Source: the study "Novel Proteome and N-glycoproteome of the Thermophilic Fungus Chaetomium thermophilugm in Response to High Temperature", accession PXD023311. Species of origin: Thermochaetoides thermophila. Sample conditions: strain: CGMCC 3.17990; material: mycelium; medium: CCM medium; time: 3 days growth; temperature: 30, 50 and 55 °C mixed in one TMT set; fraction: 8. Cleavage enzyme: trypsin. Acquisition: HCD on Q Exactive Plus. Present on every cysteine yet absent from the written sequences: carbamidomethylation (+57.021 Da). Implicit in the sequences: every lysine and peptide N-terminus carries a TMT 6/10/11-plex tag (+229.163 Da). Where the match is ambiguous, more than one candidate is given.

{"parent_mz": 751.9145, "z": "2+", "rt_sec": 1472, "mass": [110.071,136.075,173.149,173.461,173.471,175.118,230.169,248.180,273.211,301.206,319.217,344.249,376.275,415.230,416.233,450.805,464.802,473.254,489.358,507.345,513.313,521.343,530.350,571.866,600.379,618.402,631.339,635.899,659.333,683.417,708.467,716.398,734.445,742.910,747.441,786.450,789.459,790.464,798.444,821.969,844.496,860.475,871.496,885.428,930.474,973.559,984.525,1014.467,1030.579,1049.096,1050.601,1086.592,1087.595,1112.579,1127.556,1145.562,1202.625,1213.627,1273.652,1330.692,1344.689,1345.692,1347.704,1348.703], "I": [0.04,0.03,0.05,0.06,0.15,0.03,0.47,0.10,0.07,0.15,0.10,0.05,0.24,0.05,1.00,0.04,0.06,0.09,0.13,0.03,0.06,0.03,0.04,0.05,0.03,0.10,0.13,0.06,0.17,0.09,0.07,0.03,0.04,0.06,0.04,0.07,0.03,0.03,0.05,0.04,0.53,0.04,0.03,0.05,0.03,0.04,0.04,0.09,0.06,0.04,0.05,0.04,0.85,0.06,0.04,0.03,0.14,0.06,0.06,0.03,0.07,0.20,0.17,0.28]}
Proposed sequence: AN[Deamidated]GWPEELK (prob. 99%)
Modified residues: deamidation on N2; Chemical formula: C63[13C]8H109N13[15N]2O20; Precursor error: -2.5 ppm; Matched intensity: 61%; Backbone bonds with an ion: 8 of 8; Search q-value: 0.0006; Protein: Aconitate hydratase, mitochondrial (CTHT_0048840, G0SB45); Taxon: Chaetomium thermophilum; Measured neutral mass: 1501.814 Da; Residues the ladder does not order: none
Assignments:
b2 416.233
y7 1087.595
y5 844.496
cleaved tag 230.169
y1 376.275
b4 659.333
b1 301.206
y8 1202.625
a4 631.339
y2 489.358
y3 618.402
b7 1014.467
b3 473.254
a1 273.211
y6 1030.579
parent-H2O++ 742.910
b6 885.428
b8 1127.556
y4 747.441